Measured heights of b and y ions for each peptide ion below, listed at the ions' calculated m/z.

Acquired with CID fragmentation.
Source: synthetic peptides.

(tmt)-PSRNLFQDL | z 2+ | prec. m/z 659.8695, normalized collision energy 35
x = 594.322 | y = 999 | assignment = b8(2+)
x = 536.809 | y = 180 | assignment = b7(2+)
x = 944.552 | y = 40 | assignment = b6
x = 342.703 | y = 20 | assignment = b4(2+)
x = 399.245 | y = 20 | assignment = b5(2+)
x = 472.779 | y = 20 | assignment = b6(2+)
x = 797.483 | y = 20 | assignment = b5
x = 570.356 | y = 10 | assignment = b3
x = 684.399 | y = 10 | assignment = b4
x = 1072.610 | y = 10 | assignment = b7

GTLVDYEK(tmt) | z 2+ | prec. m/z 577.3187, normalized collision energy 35
x = 548.808 | y = 999 | assignment = y7(2+)
x = 376.276 | y = 818 | assignment = y1
x = 505.318 | y = 726 | assignment = y2
x = 783.409 | y = 545 | assignment = y4
x = 498.284 | y = 454 | assignment = y6(2+)
x = 649.319 | y = 318 | assignment = b6
x = 778.362 | y = 272 | assignment = b7
x = 668.382 | y = 227 | assignment = y3
x = 371.229 | y = 182 | assignment = b4
x = 486.256 | y = 182 | assignment = b5
x = 272.160 | y = 136 | assignment = b3
x = 441.742 | y = 136 | assignment = y5(2+)
x = 882.477 | y = 136 | assignment = y5
x = 995.561 | y = 136 | assignment = y6
x = 392.208 | y = 91 | assignment = y4(2+)

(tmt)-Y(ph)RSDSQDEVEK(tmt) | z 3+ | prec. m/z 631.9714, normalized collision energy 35
x = 581.242 | y = 999 | assignment = b7(2+)
x = 416.184 | y = 669 | assignment = b4(2+)
x = 604.387 | y = 659 | assignment = y3
x = 733.429 | y = 430 | assignment = y4
x = 376.276 | y = 350 | assignment = y1
x = 505.318 | y = 320 | assignment = y2
x = 589.791 | y = 270 | assignment = y8(2+)
x = 532.277 | y = 230 | assignment = y7(2+)
x = 1063.547 | y = 230 | assignment = y7
x = 523.729 | y = 190 | assignment = b6(2+)
x = 695.298 | y = 180 | assignment = b9(2+)
x = 645.764 | y = 130 | assignment = b8(2+)
x = 759.819 | y = 110 | assignment = b10(2+)
x = 459.700 | y = 80 | assignment = b5(2+)
x = 473.200 | y = 80 | assignment = b1
x = 716.333 | y = 80 | assignment = b3
x = 848.456 | y = 80 | assignment = y5
x = 367.218 | y = 70 | assignment = y4(2+)
x = 424.732 | y = 70 | assignment = y5(2+)
x = 315.154 | y = 50 | assignment = b2(2+)
x = 358.670 | y = 50 | assignment = b3(2+)
x = 831.360 | y = 50 | assignment = b4
x = 918.392 | y = 40 | assignment = b5
x = 1046.451 | y = 40 | assignment = b6
x = 711.357 | y = 30 | assignment = y10(2+)
x = 976.515 | y = 30 | assignment = y6
x = 1161.478 | y = 20 | assignment = b7
x = 1178.574 | y = 20 | assignment = y8
x = 302.697 | y = 10 | assignment = y3(2+)

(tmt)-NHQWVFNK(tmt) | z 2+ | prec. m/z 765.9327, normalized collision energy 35
x = 609.331 | y = 999 | assignment = b3
x = 637.387 | y = 999 | assignment = y3
x = 922.535 | y = 999 | assignment = y5
x = 736.456 | y = 850 | assignment = y4
x = 795.410 | y = 617 | assignment = b4
x = 894.478 | y = 617 | assignment = b5
x = 1050.593 | y = 531 | assignment = y6
x = 376.276 | y = 468 | assignment = y1
x = 481.272 | y = 468 | assignment = b2
x = 344.213 | y = 425 | assignment = b1
x = 490.319 | y = 404 | assignment = y2
x = 1155.590 | y = 340 | assignment = b7
x = 1187.652 | y = 340 | assignment = y7
x = 594.330 | y = 191 | assignment = y7(2+)
x = 1041.547 | y = 191 | assignment = b6
x = 578.298 | y = 149 | assignment = b7(2+)
x = 521.277 | y = 42 | assignment = b6(2+)

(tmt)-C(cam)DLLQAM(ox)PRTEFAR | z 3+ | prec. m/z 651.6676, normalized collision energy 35
x = 859.455 | y = 999 | assignment = b5
x = 724.888 | y = 749 | assignment = y12(2+)
x = 889.942 | y = 749 | assignment = b13(2+)
x = 505.228 | y = 500 | assignment = b2
x = 618.312 | y = 500 | assignment = b3
x = 780.889 | y = 500 | assignment = b11(2+)
x = 393.224 | y = 250 | assignment = y3
x = 731.396 | y = 250 | assignment = b4

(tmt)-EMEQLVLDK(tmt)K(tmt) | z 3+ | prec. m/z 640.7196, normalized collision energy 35
x = 367.270 | y = 999 | assignment = y2(2+)
x = 1187.618 | y = 463 | assignment = b8
x = 781.473 | y = 207 | assignment = y9(2+)
x = 860.439 | y = 207 | assignment = b5
x = 619.296 | y = 195 | assignment = b3
x = 747.354 | y = 183 | assignment = b4
x = 959.507 | y = 183 | assignment = b6
x = 481.326 | y = 158 | assignment = y4(2+)
x = 733.534 | y = 158 | assignment = y2
x = 772.942 | y = 158 | assignment = b9(2+)
x = 961.645 | y = 158 | assignment = y4
x = 530.860 | y = 134 | assignment = y5(2+)
x = 359.213 | y = 110 | assignment = b1
x = 376.276 | y = 110 | assignment = y1
x = 424.784 | y = 110 | assignment = y3(2+)
x = 848.561 | y = 110 | assignment = y3
x = 587.402 | y = 97 | assignment = y6(2+)
x = 651.431 | y = 73 | assignment = y7(2+)
x = 1072.591 | y = 73 | assignment = b7
x = 490.253 | y = 61 | assignment = b2
x = 1060.713 | y = 49 | assignment = y5
x = 715.953 | y = 24 | assignment = y8(2+)
x = 1173.797 | y = 12 | assignment = y6

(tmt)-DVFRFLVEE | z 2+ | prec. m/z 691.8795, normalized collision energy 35
x = 618.353 | y = 999 | assignment = b8(2+)
x = 1038.562 | y = 370 | assignment = y8
x = 345.197 | y = 350 | assignment = b1
x = 553.832 | y = 330 | assignment = b7(2+)
x = 504.297 | y = 250 | assignment = b6(2+)
x = 374.221 | y = 240 | assignment = b4(2+)
x = 939.493 | y = 190 | assignment = y7
x = 444.266 | y = 170 | assignment = b2
x = 591.334 | y = 140 | assignment = b3
x = 1106.656 | y = 120 | assignment = b7
x = 447.755 | y = 100 | assignment = b5(2+)
x = 792.425 | y = 90 | assignment = y6
x = 1007.588 | y = 90 | assignment = b6
x = 747.435 | y = 80 | assignment = b4
x = 636.324 | y = 60 | assignment = y5
x = 376.171 | y = 30 | assignment = y3
x = 489.255 | y = 30 | assignment = y4
x = 519.785 | y = 30 | assignment = y8(2+)
x = 894.503 | y = 30 | assignment = b5
x = 1235.699 | y = 30 | assignment = b8
x = 277.103 | y = 20 | assignment = y2
x = 396.716 | y = 10 | assignment = y6(2+)
x = 470.250 | y = 10 | assignment = y7(2+)

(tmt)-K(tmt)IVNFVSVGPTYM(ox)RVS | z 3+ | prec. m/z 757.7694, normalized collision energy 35
x = 736.864 | y = 999 | assignment = y13(2+)
x = 701.945 | y = 280 | assignment = b9(2+)
x = 580.384 | y = 210 | assignment = b6(2+)
x = 623.900 | y = 190 | assignment = b7(2+)
x = 530.850 | y = 170 | assignment = b5(2+)
x = 926.440 | y = 150 | assignment = y8
x = 457.315 | y = 120 | assignment = b4(2+)
x = 869.419 | y = 120 | assignment = y7
x = 673.434 | y = 90 | assignment = b8(2+)
x = 1025.508 | y = 80 | assignment = y9
x = 1112.541 | y = 80 | assignment = y10
x = 587.428 | y = 60 | assignment = b1
x = 700.512 | y = 60 | assignment = b2
x = 400.294 | y = 50 | assignment = b3(2+)
x = 671.318 | y = 50 | assignment = y5
x = 350.760 | y = 40 | assignment = b2(2+)
x = 679.842 | y = 30 | assignment = y12(2+)
x = 913.624 | y = 30 | assignment = b4
x = 294.218 | y = 20 | assignment = b1(2+)
x = 336.163 | y = 20 | assignment = y5(2+)
x = 386.687 | y = 20 | assignment = y6(2+)
x = 435.213 | y = 20 | assignment = y7(2+)
x = 508.255 | y = 20 | assignment = y4
x = 772.366 | y = 20 | assignment = y6
x = 799.581 | y = 20 | assignment = b3
x = 800.995 | y = 20 | assignment = b11(2+)
x = 882.527 | y = 20 | assignment = b12(2+)
x = 1060.692 | y = 20 | assignment = b5
x = 1159.760 | y = 20 | assignment = b6
x = 1211.609 | y = 20 | assignment = y11
x = 1358.677 | y = 20 | assignment = y12
x = 1402.882 | y = 20 | assignment = b9
x = 513.258 | y = 10 | assignment = y9(2+)
x = 606.308 | y = 10 | assignment = y11(2+)
x = 842.940 | y = 10 | assignment = y15(2+)
x = 1246.792 | y = 10 | assignment = b7

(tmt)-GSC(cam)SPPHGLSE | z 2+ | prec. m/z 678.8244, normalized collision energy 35
x = 505.240 | y = 999 | assignment = b8(2+)
x = 561.782 | y = 919 | assignment = b9(2+)
x = 605.298 | y = 669 | assignment = b10(2+)
x = 476.729 | y = 440 | assignment = b7(2+)
x = 621.286 | y = 370 | assignment = b4
x = 736.362 | y = 200 | assignment = y7
x = 952.451 | y = 150 | assignment = b7
x = 542.257 | y = 80 | assignment = y5
x = 639.310 | y = 60 | assignment = y6
x = 534.254 | y = 40 | assignment = b3
x = 235.092 | y = 30 | assignment = y2
x = 718.339 | y = 30 | assignment = b5
x = 823.394 | y = 30 | assignment = y8
x = 983.425 | y = 30 | assignment = y9
x = 374.224 | y = 20 | assignment = b2
x = 405.198 | y = 20 | assignment = y4
x = 815.392 | y = 20 | assignment = b6
x = 1009.472 | y = 10 | assignment = b8

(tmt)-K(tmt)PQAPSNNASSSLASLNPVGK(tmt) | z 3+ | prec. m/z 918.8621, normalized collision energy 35
x = 629.418 | y = 999 | assignment = y4
x = 1063.584 | y = 949 | assignment = b17(2+)
x = 743.461 | y = 639 | assignment = y5
x = 950.020 | y = 490 | assignment = b15(2+)
x = 870.986 | y = 470 | assignment = b13(2+)
x = 906.504 | y = 440 | assignment = b14(2+)
x = 1006.562 | y = 430 | assignment = b16(2+)
x = 943.577 | y = 320 | assignment = y7
x = 1014.615 | y = 270 | assignment = y8
x = 883.577 | y = 260 | assignment = b4
x = 814.444 | y = 250 | assignment = b12(2+)
x = 856.545 | y = 250 | assignment = y6
x = 587.428 | y = 240 | assignment = b1
x = 433.297 | y = 180 | assignment = y2
x = 1161.645 | y = 180 | assignment = b19(2+)
x = 683.896 | y = 160 | assignment = b9(2+)
x = 727.412 | y = 140 | assignment = b10(2+)
x = 1084.579 | y = 120 | assignment = y20(2+)
x = 770.928 | y = 90 | assignment = b11(2+)
x = 1112.110 | y = 90 | assignment = b18(2+)
x = 376.276 | y = 70 | assignment = y1
x = 1127.699 | y = 70 | assignment = y9
x = 532.366 | y = 60 | assignment = y3
x = 442.292 | y = 50 | assignment = b4(2+)
x = 936.505 | y = 50 | assignment = y17(2+)
x = 1190.155 | y = 50 | assignment = b20(2+)
x = 1301.763 | y = 50 | assignment = y11
x = 1388.795 | y = 50 | assignment = y12
x = 591.356 | y = 40 | assignment = b7(2+)
x = 812.539 | y = 40 | assignment = b3
x = 972.023 | y = 40 | assignment = y18(2+)
x = 1181.704 | y = 40 | assignment = b7
x = 1214.731 | y = 40 | assignment = y10
x = 648.377 | y = 30 | assignment = b8(2+)
x = 684.481 | y = 30 | assignment = b2
x = 1740.964 | y = 30 | assignment = b13
x = 372.234 | y = 20 | assignment = y5(2+)
x = 406.773 | y = 20 | assignment = b3(2+)
x = 472.292 | y = 20 | assignment = y7(2+)
x = 887.978 | y = 20 | assignment = y16(2+)
x = 1366.784 | y = 20 | assignment = b9
x = 1453.816 | y = 20 | assignment = b10
x = 1540.848 | y = 20 | assignment = b11
x = 1812.002 | y = 20 | assignment = b14
x = 315.213 | y = 10 | assignment = y4(2+)
x = 844.462 | y = 10 | assignment = y15(2+)
x = 1295.747 | y = 10 | assignment = b8
x = 1573.875 | y = 10 | assignment = y14

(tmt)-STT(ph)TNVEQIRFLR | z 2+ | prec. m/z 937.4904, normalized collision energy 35
x = 832.515 | y = 999 | assignment = y6
x = 1275.717 | y = 989 | assignment = y10
x = 1042.466 | y = 669 | assignment = b7
x = 814.355 | y = 390 | assignment = b5
x = 913.423 | y = 360 | assignment = b6
x = 961.558 | y = 360 | assignment = y7
x = 1699.862 | y = 360 | assignment = b12
x = 1174.669 | y = 340 | assignment = y9
x = 1060.626 | y = 300 | assignment = y8
x = 530.817 | y = 220 | assignment = y8(2+)
x = 700.312 | y = 200 | assignment = b4
x = 704.457 | y = 200 | assignment = y5
x = 591.373 | y = 190 | assignment = y4
x = 435.271 | y = 180 | assignment = y3
x = 779.393 | y = 180 | assignment = y12(2+)
x = 850.435 | y = 180 | assignment = b12(2+)
x = 587.838 | y = 160 | assignment = y9(2+)
x = 793.893 | y = 160 | assignment = b11(2+)
x = 720.358 | y = 150 | assignment = b10(2+)
x = 1283.608 | y = 130 | assignment = b9
x = 1456.731 | y = 110 | assignment = y11
x = 1170.524 | y = 100 | assignment = b8
x = 1557.778 | y = 100 | assignment = y12
x = 1439.709 | y = 90 | assignment = b10
x = 638.362 | y = 80 | assignment = y10(2+)
x = 599.264 | y = 70 | assignment = b3
x = 317.202 | y = 60 | assignment = b1
x = 1586.778 | y = 50 | assignment = b11
x = 418.250 | y = 40 | assignment = b2
x = 728.869 | y = 20 | assignment = y11(2+)

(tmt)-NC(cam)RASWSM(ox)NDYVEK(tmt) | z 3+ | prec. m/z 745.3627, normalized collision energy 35
x = 767.450 | y = 999 | assignment = y4
x = 734.319 | y = 656 | assignment = b10(2+)
x = 505.318 | y = 447 | assignment = y2
x = 604.387 | y = 358 | assignment = y3
x = 376.276 | y = 239 | assignment = y1
x = 865.385 | y = 209 | assignment = b12(2+)
x = 929.906 | y = 179 | assignment = b13(2+)
x = 815.851 | y = 134 | assignment = b11(2+)
x = 882.477 | y = 134 | assignment = y5
x = 996.520 | y = 89 | assignment = y6
x = 546.266 | y = 75 | assignment = b7(2+)
x = 865.922 | y = 75 | assignment = y12(2+)
x = 676.805 | y = 60 | assignment = b9(2+)
x = 330.676 | y = 45 | assignment = b3(2+)
x = 504.244 | y = 45 | assignment = b2
x = 619.784 | y = 45 | assignment = b8(2+)
x = 731.382 | y = 45 | assignment = b4
x = 818.414 | y = 45 | assignment = b5
x = 1004.493 | y = 45 | assignment = b6
x = 409.711 | y = 30 | assignment = b5(2+)
x = 502.750 | y = 30 | assignment = b6(2+)
x = 660.345 | y = 30 | assignment = b3
x = 708.837 | y = 30 | assignment = y9(2+)
x = 945.937 | y = 30 | assignment = y13(2+)
x = 1091.525 | y = 30 | assignment = b7
x = 344.213 | y = 15 | assignment = b1
x = 366.195 | y = 15 | assignment = b4(2+)
x = 572.281 | y = 15 | assignment = y7(2+)
x = 1230.587 | y = 15 | assignment = y8

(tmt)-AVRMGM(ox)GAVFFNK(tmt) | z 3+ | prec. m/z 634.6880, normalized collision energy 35
x = 376.276 | y = 999 | assignment = y1
x = 490.319 | y = 999 | assignment = y2
x = 559.804 | y = 999 | assignment = b9(2+)
x = 784.456 | y = 999 | assignment = y4
x = 763.894 | y = 500 | assignment = b12(2+)